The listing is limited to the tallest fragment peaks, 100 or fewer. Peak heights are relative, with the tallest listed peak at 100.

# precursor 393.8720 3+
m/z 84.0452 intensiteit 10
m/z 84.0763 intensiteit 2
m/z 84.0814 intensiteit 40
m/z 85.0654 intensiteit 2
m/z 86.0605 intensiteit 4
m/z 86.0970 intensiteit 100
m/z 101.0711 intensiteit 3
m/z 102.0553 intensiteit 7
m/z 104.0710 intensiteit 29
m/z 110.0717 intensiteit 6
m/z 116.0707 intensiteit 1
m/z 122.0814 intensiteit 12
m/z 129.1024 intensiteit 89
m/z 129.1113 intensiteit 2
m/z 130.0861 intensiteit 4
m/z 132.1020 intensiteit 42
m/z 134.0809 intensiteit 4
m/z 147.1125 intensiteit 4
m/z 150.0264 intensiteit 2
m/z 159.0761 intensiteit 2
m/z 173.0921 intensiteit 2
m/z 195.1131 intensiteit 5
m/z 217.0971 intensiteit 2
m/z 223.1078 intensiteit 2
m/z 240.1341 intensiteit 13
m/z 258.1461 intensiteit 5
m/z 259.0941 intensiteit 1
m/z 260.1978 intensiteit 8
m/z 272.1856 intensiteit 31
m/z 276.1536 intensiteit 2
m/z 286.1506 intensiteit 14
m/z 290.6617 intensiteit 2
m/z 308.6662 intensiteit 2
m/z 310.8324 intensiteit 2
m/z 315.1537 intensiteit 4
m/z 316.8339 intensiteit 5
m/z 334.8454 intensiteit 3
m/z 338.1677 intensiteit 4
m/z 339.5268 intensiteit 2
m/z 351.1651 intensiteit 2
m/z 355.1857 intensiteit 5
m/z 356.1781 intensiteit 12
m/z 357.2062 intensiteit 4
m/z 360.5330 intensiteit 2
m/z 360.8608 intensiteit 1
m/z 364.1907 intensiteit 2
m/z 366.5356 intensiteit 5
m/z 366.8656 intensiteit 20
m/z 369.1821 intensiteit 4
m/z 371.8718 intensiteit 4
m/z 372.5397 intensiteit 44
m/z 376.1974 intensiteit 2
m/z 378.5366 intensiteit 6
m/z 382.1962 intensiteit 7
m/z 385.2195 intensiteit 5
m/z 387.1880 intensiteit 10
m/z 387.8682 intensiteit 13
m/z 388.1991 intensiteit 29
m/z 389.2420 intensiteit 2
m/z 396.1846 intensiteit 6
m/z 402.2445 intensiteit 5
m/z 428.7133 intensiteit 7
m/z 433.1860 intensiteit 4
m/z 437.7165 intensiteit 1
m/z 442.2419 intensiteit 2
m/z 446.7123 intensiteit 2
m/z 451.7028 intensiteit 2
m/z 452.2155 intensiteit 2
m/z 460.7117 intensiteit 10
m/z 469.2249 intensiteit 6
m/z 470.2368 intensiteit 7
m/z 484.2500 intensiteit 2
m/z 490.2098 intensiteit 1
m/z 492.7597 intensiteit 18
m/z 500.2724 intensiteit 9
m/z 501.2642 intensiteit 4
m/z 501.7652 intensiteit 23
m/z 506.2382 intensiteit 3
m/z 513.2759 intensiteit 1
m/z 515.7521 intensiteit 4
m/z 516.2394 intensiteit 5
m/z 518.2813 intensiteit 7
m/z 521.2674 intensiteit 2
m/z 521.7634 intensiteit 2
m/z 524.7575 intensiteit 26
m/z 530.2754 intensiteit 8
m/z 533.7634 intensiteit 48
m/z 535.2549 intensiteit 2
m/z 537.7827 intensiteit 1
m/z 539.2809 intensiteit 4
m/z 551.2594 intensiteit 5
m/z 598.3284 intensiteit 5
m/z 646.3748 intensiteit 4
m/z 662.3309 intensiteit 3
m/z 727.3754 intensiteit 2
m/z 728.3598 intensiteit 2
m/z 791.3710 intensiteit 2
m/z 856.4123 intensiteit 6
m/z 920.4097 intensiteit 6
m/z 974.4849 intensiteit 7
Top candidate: REM(+15.99)TKEEKL
Probability: 99%
Next best: none close
Elemental formula: C48H86N14O18S
Share of listed intensity explained: 47%
Bonds covered: 7 of 8
Organism: Homo sapiens
Precursor neutral mass: 1178.594 Da
Fragment ions: 86.0970 is immonium L/I; 372.5397 is p-CH4SO+++; 132.1020 is y1; 84.0814 is immonium K-NH3; 388.1991 is p-NH3+++; 524.7575 is b8++; 286.1506 is b2; 387.8682 is p-H2O+++; 460.7117 is b7++; 84.0452 is immonium E-H2O; 387.1880 is b6-H2O++; 500.2724 is y4-H2O; 260.1978 is y2; 518.2813 is y4; 102.0553 is immonium E; 470.2368 is b4-CH4SO; 396.1846 is b6++; 920.4097 is b7; 856.4123 is b7-CH4SO; 516.2394 is b8-NH3++; 598.3284 is b5-CH4SO; 433.1860 is b3; 646.3748 is y5; 515.7521 is b8-H2O++; 662.3309 is b5; 727.3754 is b6-CH4SO; 451.7028 is b7-H2O++; 791.3710 is b6; 129.1113 is a1; 389.2420 is y3; 217.0971 is b3++

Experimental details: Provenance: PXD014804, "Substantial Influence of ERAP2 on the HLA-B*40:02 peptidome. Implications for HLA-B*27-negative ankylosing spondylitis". The material is from Homo sapiens. Conditions of this sample: strain: HMy2.C1R transfected with HLA-B*40:02; material: B lymphoblastoid cells; extract: HLA class I-bound peptides (W6/32 immunoaffinity, acid elution). Data were acquired on peptides that had not been treated with a protease. Instrument: Q Exactive; fragmentation: HCD.